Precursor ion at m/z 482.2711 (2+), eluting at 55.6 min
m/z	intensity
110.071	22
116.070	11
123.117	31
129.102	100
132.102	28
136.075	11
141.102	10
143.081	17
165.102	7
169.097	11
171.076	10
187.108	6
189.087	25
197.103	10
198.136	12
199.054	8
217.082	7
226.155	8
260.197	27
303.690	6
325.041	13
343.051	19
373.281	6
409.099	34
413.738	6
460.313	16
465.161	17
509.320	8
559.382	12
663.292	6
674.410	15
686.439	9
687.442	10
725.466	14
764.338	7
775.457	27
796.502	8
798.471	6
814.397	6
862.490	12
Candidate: TSTDVSLKI
Probability: 0.99
PTMs: none; Chemical formula: C41H74N10O16; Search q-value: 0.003; Protein match: Filamin-C (FLNC, Q14315); Taxon: Homo sapiens; Precursor neutral mass: 962.528 Da; Stretches of unproven order: none
Peak labels:
y1+ 132.102
b2-H2O+ 171.076
b2+ 189.087
y2+ 260.197
y3+ 373.281
y4+ 460.313
y5+ 559.382
y6+ 674.410
y7+ 775.457
y8+ 862.490

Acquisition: Sample from Homo sapiens. The study asks whether HLA class I presents immunogenic cryptic peptides from noncoding genomic regions in ovarian cancer. HLA-I immunopeptidomics combined with RNA sequencing was applied to five metastatic ovarian tumors, and prioritized cryptic peptides were tested for stimulation of autologous CD8+ T cells. Conditions of this sample: clinical group: metastatic ovarian cancer; extract: HLA class I immunopeptidome. The peptides were analyzed without enzymatic digestion. Mass spectrometer: Orbitrap Eclipse. Fragmentation method: HCD.